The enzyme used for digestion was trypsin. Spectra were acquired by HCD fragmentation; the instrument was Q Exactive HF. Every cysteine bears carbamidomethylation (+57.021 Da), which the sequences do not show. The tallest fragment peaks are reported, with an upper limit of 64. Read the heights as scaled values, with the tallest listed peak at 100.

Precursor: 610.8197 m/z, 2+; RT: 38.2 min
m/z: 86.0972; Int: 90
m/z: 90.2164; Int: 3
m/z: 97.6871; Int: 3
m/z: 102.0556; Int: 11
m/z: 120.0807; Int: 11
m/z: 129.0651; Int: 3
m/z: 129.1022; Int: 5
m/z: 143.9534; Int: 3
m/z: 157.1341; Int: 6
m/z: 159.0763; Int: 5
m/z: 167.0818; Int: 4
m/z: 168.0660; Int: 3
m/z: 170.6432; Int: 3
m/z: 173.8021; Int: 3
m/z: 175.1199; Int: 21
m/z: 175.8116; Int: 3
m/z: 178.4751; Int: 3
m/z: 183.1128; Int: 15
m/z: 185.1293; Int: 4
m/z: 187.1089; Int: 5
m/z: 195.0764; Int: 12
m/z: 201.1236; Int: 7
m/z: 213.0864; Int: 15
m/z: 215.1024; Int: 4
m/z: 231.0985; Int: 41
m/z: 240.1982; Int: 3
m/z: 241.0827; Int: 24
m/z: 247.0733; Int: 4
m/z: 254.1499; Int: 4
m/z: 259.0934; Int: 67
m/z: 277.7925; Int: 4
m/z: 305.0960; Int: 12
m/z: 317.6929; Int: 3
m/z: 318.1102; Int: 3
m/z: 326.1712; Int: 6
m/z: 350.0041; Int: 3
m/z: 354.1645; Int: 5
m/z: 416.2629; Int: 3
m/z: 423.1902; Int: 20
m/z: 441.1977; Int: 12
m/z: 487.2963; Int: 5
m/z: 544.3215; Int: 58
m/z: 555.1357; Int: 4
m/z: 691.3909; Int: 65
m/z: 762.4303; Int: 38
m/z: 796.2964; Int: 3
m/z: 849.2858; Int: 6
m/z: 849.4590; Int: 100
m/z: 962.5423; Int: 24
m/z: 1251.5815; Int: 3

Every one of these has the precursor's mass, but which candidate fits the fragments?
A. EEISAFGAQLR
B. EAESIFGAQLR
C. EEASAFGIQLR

Choose A, EEISAFGAQLR. Tally of matched b and y ions: 9 for A, 5 for B and 4 for C.

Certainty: 99%
Peaks accounted for:
849.4590,y8
86.0972,imm L/I
259.0934,b2
691.3909,y6
544.3215,y5
231.0985,a2
762.4303,y7
962.5423,y9
241.0827,b2-H2O
175.1199,y1
183.1128,internal IS-H2O
441.1977,b4-H2O
102.0556,a1
120.0807,imm F
201.1236,internal IS
487.2963,y4
354.1645,b3-H2O
159.0763,internal SA
129.0651,internal GA
416.2629,y3